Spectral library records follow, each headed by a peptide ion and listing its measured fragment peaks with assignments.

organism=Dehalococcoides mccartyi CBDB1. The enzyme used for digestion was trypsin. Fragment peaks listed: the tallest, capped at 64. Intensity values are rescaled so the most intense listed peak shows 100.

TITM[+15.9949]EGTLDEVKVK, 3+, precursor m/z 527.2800
129.102 5 y1-H2O
130.086 3 y1-NH3
143.118 3
147.113 4 y1
147.896 3
147.910 6
178.054 4
185.165 3
187.144 100 a2
210.025 10
212.021 3
213.159 3
215.139 17 b2
249.091 9 TM[+15.9949] internal
305.216 3
328.137 3
330.162 4
359.210 4 y6++
374.277 7 y3
378.134 4 TM[+15.9949]E internal
378.694 3
379.160 3
391.985 3
407.268 5
415.779 3
416.243 5
427.158 6
455.904 9 y12+++
473.346 7 y4
484.001 4
485.600 3
487.755 3
501.313 3
501.543 5
505.784 4
509.270 4
515.278 4
521.280 4 prec-H2O+++
544.781 3
567.195 3
568.186 3
602.389 5 y5
616.343 41
632.826 6 y11++
642.350 4
651.354 11 y12-CH4SO++
674.346 10 y12-H2O++
683.350 40 y12++
717.415 16 y6
732.326 5 b7-H2O
764.323 3
764.418 4
830.502 5 y7
831.493 3
852.475 4
902.745 3
970.579 3
988.568 4 y9
1071.666 3
1114.444 3
1117.616 9 y10
1129.174 3
1387.427 3
1517.505 3
How sure: secure, 99%

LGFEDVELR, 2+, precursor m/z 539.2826
120.081 2 imm. F
136.075 1
143.118 4 a2
145.097 1
171.113 13 b2
173.092 1
175.119 6 y1
177.103 7 GF-CO internal
205.097 3 GF internal
210.025 4
216.098 2
249.123 13 FE-CO internal
261.156 4
267.121 2
269.136 1
271.176 1 y2-NH3
273.160 4
277.118 13 FE internal
288.203 15 y2
291.173 1
295.115 1
299.062 3
300.061 3
301.059 4
318.181 10 b3
321.131 3
334.140 3 GFE internal
356.197 1
384.192 1
392.145 6 FED internal
417.035 2
417.246 16 y3
419.229 4 a4
445.225 2 y7-H2O++
447.224 4 b4
449.168 2 GFED internal
454.230 20 y7++
471.293 10
473.737 1 y8-H2O++
506.106 2
516.315 23 y4
518.259 1
521.216 1
530.278 2 prec-H2O++
544.241 2 b5-H2O
562.251 3 b5
581.341 1
582.325 4
599.352 1
615.316 1
631.342 74 y5
654.328 1
672.337 4
690.345 2
710.385 1
727.410 1
742.374 7 y6-H2O
760.385 69 y6
797.419 2
814.443 10
907.453 37 y7
927.525 2
946.466 3 y8-H2O
964.475 100 y8
How sure: secure, 99%

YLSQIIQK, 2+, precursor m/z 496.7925
130.087 2 y1-NH3
136.076 24 imm. Y
216.098 6 SQ internal
240.135 1
242.150 2 QI internal
249.160 71 a2
257.161 4 y2-H2O
258.145 6 y2-NH3
275.172 9 y2
277.155 15 b2
329.182 12 LSQ internal
355.234 2 QII internal
364.187 2 b3
388.256 11 y3
406.256 1 y7-H2O++
414.271 1
442.267 7 LSQI internal
474.236 1 b4-H2O
479.275 1
487.788 3 prec-H2O++
492.246 2 b4
501.341 8 y4
570.329 2
605.331 2 b5
612.373 2 y5-NH3
629.399 5 y5
698.421 2 y6-H2O
699.406 3 y6-NH3
716.432 100 y6
726.415 1
811.507 2 y7-H2O
829.516 18 y7
How sure: secure, 99%

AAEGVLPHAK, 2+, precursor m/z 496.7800
125.023 2
129.102 7 y1-H2O
133.106 3
134.619 3
140.987 4
141.128 5
143.082 29 b2
147.113 7 y1
150.396 5
157.097 3 GV internal
159.113 10
160.570 2
163.650 4
165.658 3
171.839 4
172.186 3
173.092 5 AE-CO internal
184.327 3
199.937 5
200.008 4
201.087 10 AE internal
201.141 4
210.025 5
218.150 8 y2
235.119 8 PH internal
242.619 3
258.110 6 AEG internal
272.124 8 b3
296.224 5
304.354 4
312.060 5
329.147 11 b4
339.165 5
347.979 5
355.209 18 y3
383.008 14
393.643 5
400.220 12 a5
416.738 40 y8-H2O++
421.627 5
425.743 14 y8++
428.215 10 b5
432.395 5
434.250 6 y4-H2O
436.502 4
452.262 100 y4
458.160 6
459.008 11
461.262 8 y9++
466.255 5
468.312 23
478.554 4
521.121 5
547.336 6
565.346 49 y5
631.841 6
644.308 5
664.416 18 y6
721.437 93 y7
756.311 5
776.715 5
832.470 16 y8-H2O
850.479 70 y8
872.070 6
How sure: secure, 99%

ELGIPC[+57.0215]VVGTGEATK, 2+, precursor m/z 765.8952
126.768 2
134.558 1
134.594 1
143.118 3
143.170 2
147.017 1
159.076 1 GT internal
187.002 2
199.289 2
210.025 2
215.139 7 a2
215.359 2
221.328 2
225.124 9 b2-H2O
235.916 2
243.134 4 b2
254.150 7
292.534 2
295.255 2
300.155 21 b3
303.794 2
318.269 2
337.548 2
357.159 4 PC[+57.0215]V internal
367.235 10
372.748 2
385.245 17 a4
394.385 2
394.725 2
402.865 2
413.240 6 b4
418.407 2
430.974 2
461.337 2
482.471 2
507.021 2
529.770 2
552.088 2
553.889 2
559.780 34 y11++
609.490 2
663.332 10 y7
712.798 2
722.422 3
729.369 2
748.393 3
762.400 8 y8
861.471 4 y9
917.491 2
980.037 2
1021.500 4 y10
1037.020 2
1100.537 3 y11-H2O
1118.553 100 y11
1131.235 2
1270.004 2
1421.185 2
1423.630 2
1495.483 2
1498.716 2
1502.567 2
1519.436 3
1519.696 2
1522.885 2
How sure: secure, 99%